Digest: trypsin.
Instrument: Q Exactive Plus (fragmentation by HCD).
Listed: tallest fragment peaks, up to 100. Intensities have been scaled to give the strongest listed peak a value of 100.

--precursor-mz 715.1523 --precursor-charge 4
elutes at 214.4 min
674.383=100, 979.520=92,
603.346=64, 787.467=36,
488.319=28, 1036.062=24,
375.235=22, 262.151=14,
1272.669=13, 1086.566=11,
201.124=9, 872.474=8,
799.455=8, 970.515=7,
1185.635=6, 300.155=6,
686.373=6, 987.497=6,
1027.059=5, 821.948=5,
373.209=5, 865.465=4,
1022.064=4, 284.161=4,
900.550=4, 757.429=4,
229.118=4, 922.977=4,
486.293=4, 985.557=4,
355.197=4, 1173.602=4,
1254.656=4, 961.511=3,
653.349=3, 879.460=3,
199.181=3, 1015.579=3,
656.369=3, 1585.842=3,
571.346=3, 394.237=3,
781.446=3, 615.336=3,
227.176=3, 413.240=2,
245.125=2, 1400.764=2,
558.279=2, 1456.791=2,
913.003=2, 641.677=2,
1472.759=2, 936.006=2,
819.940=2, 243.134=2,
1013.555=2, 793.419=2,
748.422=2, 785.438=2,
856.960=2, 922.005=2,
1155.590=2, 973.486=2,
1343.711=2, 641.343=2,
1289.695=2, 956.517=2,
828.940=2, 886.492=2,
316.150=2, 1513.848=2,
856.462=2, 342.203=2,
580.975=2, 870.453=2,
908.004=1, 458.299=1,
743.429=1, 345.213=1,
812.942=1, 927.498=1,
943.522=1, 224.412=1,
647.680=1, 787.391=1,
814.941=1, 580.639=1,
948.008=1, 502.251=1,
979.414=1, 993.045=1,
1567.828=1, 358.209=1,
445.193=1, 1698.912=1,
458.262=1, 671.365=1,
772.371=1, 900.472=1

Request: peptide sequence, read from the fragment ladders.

Since the precursor at m/z 715.1523 has charge 4+, its neutral mass is 2856.580 Da.

y ladder, starting at 19.018 for water plus a proton, read from the C-terminus:
y2 262.151: +243.133 = a gap that may be D + K, or R + S (this step gives no order)
y3 375.235: +113.084 = L/I
y4 488.319: +113.084 = L/I
y5 603.346: +115.027 = D
y6 674.383: +71.037 = A
y7 787.467: +113.084 = L/I
y8 900.550: +113.083 = L/I
y9 1015.579: +115.029 = D
Step from the last y ion to MH+: 1842.01 = a stretch of undetermined residues

b ladder, read from the N-terminal end, beginning with a proton (1.007):
b2 201.124: +200.117 = a gap that may be L/I + S, or T + V (this step gives no order)
b4 373.209: +172.085 = a gap that may be A + T (this step gives no order)
b5 486.293: +113.084 = L/I
b6 615.336: +129.043 = E
b7 743.429: +128.093 = K
b8 872.474: +129.045 = E
b9 987.497: +115.023 = D
b10 1086.566: +99.069 = V
b11 1173.602: +87.036 = S
b12 1272.669: +99.067 = V
b13 1400.764: +128.095 = K
b14 1513.848: +113.084 = L/I

b 1513.848 plus y 1015.579 differs from the neutral mass plus two protons by 329.17 = a stretch of undetermined residues

Partial sequence: [gap 200.117][gap 172.085]LEKEDVSVKL[gap 329.17]DLLADLL[gap 243.133]. Leu and Ile weigh the same, so both are written L.

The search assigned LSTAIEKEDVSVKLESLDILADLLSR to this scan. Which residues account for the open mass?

200.117: LS, 200.116 by calculation
172.085: TA, 172.085 by calculation
329.17: ESL, 329.159 by calculation
243.133: SR, 243.133 by calculation
Peptide mass: 2856.570 Da (calculated).

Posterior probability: 99%
Fragment annotation:
* 199.18 = internal IL-CO
* 201.12 = b(2)
* 227.18 = internal IL
* 229.12 = internal LD
* 243.13 = internal IE
* 245.13 = y(2)-NH3
* 262.15 = y(2)
* 284.16 = b(3)-H2O
* 300.16 = internal LAD
* 316.15 = internal SLD
* 342.20 = internal LDI
* 345.21 = a(4)
* 355.20 = b(4)-H2O
* 358.21 = y(3)-NH3
* 373.21 = b(4)
* 375.24 = y(3)
* 394.24 = y(7) 2+
* 413.24 = internal DILA
* 445.19 = internal ESLD
* 458.26 = internal KLES
* 458.30 = a(5)
* 486.29 = b(5)
* 488.32 = y(4)
* 603.35 = y(5)
* 615.34 = b(6)
* 653.35 = b(18) 3+
* 656.37 = y(6)-H2O
* 674.38 = y(6)
* 743.43 = b(7)
* 748.42 = y(20) 3+
* 757.43 = b(14) 2+
* 787.47 = y(7)
* 812.94 = b(15)-H2O 2+
* 821.95 = b(15) 2+
* 856.46 = b(16)-H2O 2+
* 856.96 = b(16)-NH3 2+
* 865.47 = b(16) 2+
* 872.47 = b(8)
* 886.49 = y(24) 3+
* 900.55 = y(8)
* 913.00 = b(17)-H2O 2+
* 922.01 = b(17) 2+
* 970.52 = b(18)-H2O 2+
* 979.52 = b(18) 2+
* 987.50 = b(9)
* 1015.58 = y(9)
* 1027.06 = b(19)-H2O 2+
* 1036.06 = b(19) 2+
* 1086.57 = b(10)
* 1155.59 = b(11)-H2O
* 1173.60 = b(11)
* 1185.64 = b(22) 2+
* 1254.66 = b(12)-H2O
* 1272.67 = b(12)
* 1400.76 = b(13)
* 1513.85 = b(14)